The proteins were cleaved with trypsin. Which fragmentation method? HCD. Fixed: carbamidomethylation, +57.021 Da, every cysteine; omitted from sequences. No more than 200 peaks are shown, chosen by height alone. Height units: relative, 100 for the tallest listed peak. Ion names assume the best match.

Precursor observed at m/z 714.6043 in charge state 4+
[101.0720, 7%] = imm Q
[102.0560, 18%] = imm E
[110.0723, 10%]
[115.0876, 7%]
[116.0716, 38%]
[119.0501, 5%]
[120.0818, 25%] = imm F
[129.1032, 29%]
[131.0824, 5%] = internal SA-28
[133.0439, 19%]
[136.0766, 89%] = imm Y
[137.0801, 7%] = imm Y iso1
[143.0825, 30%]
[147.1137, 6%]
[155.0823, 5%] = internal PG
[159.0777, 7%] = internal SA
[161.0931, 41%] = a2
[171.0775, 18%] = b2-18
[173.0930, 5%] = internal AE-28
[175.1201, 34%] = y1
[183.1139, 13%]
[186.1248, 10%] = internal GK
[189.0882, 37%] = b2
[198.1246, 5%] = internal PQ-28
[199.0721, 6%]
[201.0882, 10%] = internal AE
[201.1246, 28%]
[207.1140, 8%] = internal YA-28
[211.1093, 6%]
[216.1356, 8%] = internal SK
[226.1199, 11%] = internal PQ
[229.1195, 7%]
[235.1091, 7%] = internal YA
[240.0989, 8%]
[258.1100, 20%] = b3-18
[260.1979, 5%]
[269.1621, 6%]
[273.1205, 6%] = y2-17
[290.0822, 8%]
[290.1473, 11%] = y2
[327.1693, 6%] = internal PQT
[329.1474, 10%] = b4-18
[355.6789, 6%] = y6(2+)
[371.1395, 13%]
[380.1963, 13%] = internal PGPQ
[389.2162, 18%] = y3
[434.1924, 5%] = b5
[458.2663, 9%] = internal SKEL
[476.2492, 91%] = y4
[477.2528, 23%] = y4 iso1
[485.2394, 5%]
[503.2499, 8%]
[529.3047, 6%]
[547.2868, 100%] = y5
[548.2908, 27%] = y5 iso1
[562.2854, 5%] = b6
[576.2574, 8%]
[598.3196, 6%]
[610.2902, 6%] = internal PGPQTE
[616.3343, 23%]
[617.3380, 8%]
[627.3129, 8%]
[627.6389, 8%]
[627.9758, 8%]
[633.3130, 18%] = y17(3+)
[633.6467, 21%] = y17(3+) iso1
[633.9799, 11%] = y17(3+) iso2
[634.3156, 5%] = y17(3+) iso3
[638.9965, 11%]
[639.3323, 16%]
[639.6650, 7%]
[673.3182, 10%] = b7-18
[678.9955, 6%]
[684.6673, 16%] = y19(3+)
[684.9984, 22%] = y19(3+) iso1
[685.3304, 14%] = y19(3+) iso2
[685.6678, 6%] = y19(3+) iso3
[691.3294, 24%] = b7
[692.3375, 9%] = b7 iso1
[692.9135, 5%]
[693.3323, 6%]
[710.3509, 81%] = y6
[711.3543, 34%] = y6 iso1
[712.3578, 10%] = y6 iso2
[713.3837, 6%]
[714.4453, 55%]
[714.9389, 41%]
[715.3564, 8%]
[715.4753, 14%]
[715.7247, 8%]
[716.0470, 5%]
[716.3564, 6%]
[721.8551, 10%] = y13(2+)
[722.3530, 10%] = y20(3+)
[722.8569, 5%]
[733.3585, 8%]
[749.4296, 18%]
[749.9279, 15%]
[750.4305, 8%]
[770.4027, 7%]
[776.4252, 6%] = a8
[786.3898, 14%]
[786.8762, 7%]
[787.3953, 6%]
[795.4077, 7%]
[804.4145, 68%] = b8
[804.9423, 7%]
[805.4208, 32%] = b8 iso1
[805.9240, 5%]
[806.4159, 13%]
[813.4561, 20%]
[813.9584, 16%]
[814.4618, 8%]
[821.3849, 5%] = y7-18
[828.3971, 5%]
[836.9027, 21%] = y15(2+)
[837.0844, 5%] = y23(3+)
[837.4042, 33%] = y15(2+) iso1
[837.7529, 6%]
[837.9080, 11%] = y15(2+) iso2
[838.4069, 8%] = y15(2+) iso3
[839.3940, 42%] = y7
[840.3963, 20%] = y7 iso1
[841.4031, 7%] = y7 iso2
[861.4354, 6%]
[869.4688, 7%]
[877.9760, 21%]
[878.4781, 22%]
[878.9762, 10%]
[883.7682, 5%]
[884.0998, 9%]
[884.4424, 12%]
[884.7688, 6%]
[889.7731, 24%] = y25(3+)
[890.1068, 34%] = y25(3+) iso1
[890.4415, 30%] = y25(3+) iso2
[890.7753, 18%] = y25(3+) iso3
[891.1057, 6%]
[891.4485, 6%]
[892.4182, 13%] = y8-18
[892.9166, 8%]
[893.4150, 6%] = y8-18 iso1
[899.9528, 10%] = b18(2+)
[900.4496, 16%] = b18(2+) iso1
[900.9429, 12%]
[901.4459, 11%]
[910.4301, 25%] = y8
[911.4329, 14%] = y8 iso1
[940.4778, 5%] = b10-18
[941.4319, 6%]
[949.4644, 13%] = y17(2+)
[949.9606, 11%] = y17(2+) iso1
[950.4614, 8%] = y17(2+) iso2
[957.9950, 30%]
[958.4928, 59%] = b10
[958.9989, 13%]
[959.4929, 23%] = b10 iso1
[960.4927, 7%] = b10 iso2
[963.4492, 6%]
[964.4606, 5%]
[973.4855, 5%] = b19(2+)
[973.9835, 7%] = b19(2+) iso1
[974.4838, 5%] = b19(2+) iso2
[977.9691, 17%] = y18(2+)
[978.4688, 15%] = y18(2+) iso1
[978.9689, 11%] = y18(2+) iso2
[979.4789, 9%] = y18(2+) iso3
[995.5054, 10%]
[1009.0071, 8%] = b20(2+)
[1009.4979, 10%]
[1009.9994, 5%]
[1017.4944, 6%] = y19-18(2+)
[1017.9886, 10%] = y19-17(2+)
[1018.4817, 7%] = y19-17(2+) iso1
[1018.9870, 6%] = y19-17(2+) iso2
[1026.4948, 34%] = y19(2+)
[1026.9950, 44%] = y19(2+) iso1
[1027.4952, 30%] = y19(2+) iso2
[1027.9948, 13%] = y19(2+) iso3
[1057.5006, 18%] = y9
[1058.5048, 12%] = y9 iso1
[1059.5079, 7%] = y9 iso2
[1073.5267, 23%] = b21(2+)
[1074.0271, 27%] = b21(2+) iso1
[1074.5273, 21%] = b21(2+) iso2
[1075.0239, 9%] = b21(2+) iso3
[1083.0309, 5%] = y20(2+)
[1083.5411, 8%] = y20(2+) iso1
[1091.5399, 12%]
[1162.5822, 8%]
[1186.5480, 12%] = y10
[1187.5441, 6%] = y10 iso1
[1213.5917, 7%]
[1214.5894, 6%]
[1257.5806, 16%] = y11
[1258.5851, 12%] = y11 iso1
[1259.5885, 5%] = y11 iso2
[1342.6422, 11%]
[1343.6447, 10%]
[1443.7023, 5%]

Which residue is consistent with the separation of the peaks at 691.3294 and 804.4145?
Subtraction gives 113.0851, which matches the residue mass of leucine or isoleucine (L/I) (113.0841).

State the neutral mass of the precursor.
In daltons, 2854.388, from (m/z − 1.00728) × 4.

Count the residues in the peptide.
27 amino acid residues.

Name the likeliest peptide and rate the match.
STSASKELPGPQTEGKAEFAEYASVDR (confidence 0.99)